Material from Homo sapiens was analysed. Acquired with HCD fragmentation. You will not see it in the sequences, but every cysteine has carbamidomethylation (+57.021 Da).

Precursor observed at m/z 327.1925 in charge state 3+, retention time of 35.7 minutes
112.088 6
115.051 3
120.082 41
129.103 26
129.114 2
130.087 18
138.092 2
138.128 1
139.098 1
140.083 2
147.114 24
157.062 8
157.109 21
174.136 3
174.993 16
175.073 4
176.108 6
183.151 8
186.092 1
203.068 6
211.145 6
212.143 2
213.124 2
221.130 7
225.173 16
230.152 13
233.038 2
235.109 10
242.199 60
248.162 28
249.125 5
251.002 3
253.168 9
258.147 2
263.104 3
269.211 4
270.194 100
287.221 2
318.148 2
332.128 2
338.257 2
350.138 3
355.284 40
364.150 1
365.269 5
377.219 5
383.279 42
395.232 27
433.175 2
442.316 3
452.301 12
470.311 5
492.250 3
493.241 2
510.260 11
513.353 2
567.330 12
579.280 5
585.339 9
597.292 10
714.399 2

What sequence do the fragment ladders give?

The uncharged mass of the precursor at m/z 327.1925 (3+) is 978.556 Da.

y-ion ladder, read starting at the C-terminus, from H2O plus a proton (19.018):
y1 147.114: +128.096 = K
y2 248.162: +101.048 = T
y3 395.232: +147.070 = F
y4 510.260: +115.028 = D
y5 597.292: +87.032 = S
Intact peptide (MH+) less the final y ion: 382.27 = a gap that this step does not resolve

From the N-terminus, the b series, with one proton (1.007) as its origin:
b2 270.194: +269.187 = tentatively L/I + R, order unknown
b3 383.279: +113.085 = L/I
b4 470.311: +87.032 = S
b5 585.339: +115.028 = D
What is left from the last b ion to MH+ less water: 376.21 = a gap that this step does not resolve

Reading, N- to C-terminus: [269.187 Da]LSDFTK (unresolved stretches are given as masses). Any L could be I.

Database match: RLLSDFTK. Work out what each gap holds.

- RL: calculated 269.185, observed 269.187
The peptide's calculated mass is 978.550 Da.

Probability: 0.99
Labelled peaks: 112.088 R-NH3 immonium; 120.082 F immonium; 129.103 y1-H2O+; 129.114 a1+; 130.087 y1-NH3+; 147.114 y1+; 175.073 internal SD-CO; 203.068 internal SD; 221.130 internal FT-CO; 230.152 y2-H2O+; 235.109 internal DF-CO; 242.199 a2+; 248.162 y2+; 249.125 internal FT; 253.168 b2-NH3+; 263.104 internal DF; 270.194 b2+; 332.128 internal SDF-H2O; 350.138 internal SDF; 355.284 a3+; 365.269 b3-H2O+; 377.219 y3-H2O+; 383.279 b3+; 395.232 y3+; 442.316 a4+; 452.301 b4-H2O+; 470.311 b4+; 492.250 y4-H2O+; 510.260 y4+; 567.330 b5-H2O+; 579.280 y5-H2O+; 585.339 b5+; 597.292 y5+; 714.399 b6-H2O+